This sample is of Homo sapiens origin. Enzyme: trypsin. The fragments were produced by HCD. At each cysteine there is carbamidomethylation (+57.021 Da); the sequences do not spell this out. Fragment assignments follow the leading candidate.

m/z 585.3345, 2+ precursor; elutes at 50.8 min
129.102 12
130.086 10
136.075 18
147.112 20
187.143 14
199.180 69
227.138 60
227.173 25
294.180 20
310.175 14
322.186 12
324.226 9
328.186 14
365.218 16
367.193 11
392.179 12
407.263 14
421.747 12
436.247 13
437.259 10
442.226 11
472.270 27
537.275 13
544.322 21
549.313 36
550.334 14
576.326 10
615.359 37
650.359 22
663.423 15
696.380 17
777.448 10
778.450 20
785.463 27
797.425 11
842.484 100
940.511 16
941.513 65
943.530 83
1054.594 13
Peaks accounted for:
- y1 +K, 147.112
- y2 +F, 294.180
- y3 +L, 407.263
- y4 +H, 544.322
- y5 +A, 615.359
- y7 +GI, 785.463
- y8 +G, 842.484
- y8++, 421.747
- y9 +T, 943.530
- y9++, 472.270
- b2 +[Acetyl]-AL, 227.138
- b3 +T, 328.186
- b5 +GG, 442.226
- y1-H2O, 129.102
- y1-NH3, 130.086
- b3-H2O, 310.175
- b4-H2O, 367.193
- prec-H2O++, 576.326
- int IAH, 322.186
Assignment: [Acetyl]-ALTGGIAHLFK (almost certain, 99%)
Elemental formula: C55H88N14O14; Theoretical neutral mass: 1168.6604 Da; Error: -5.1 ppm; Matched intensity: 54%; Source protein: Dihydrolipoyl dehydrogenase, mitochondrial (DLD, P09622); Protein positions: 133-143; Taxon: Homo sapiens; Precursor neutral mass: 1168.654 Da